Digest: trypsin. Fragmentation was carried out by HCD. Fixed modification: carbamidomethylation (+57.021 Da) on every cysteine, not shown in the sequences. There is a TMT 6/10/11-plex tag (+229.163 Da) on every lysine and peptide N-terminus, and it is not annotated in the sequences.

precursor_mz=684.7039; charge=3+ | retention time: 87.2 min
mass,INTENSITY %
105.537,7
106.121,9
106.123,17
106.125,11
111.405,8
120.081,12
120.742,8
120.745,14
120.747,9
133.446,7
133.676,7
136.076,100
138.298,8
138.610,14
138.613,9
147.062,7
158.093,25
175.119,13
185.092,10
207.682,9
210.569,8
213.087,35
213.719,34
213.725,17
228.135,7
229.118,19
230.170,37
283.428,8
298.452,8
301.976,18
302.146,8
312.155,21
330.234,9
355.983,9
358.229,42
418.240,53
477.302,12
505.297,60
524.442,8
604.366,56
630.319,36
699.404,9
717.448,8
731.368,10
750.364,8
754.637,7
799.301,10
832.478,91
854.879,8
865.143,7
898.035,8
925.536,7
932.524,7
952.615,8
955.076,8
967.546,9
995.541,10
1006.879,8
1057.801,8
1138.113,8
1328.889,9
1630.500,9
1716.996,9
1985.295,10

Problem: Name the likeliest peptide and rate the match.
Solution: QFVIDYLNVTPDVSGR (99%)

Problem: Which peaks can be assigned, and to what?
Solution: 120.081 is imm. F, 136.076 is imm. Y, 158.093 is y1-NH3, 175.119 is y1, 185.092 is internal PD-CO, 213.087 is internal PD, 228.135 is internal LN, 229.118 is internal ID, 230.170 is whole tag, 302.146 is y3-NH3, 312.155 is internal PDV, 330.234 is a1, 358.229 is b1, 418.240 is y4, 477.302 is a2, 505.297 is b2, 604.366 is b3, 630.319 is y6, 717.448 is b4, 731.368 is y7, 832.478 is b5, 967.546 is a6, 995.541 is b6

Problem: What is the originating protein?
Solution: Retinoblastoma family protein (Rbf, Q24472), residues 706 to 721.

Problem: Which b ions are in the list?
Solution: b1, b2, b3, b4, b5 and b6.

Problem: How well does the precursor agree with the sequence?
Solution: m/z (calc) = 684.7036; error = +0.4 ppm.

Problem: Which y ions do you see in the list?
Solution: y1, y4, y6 and y7.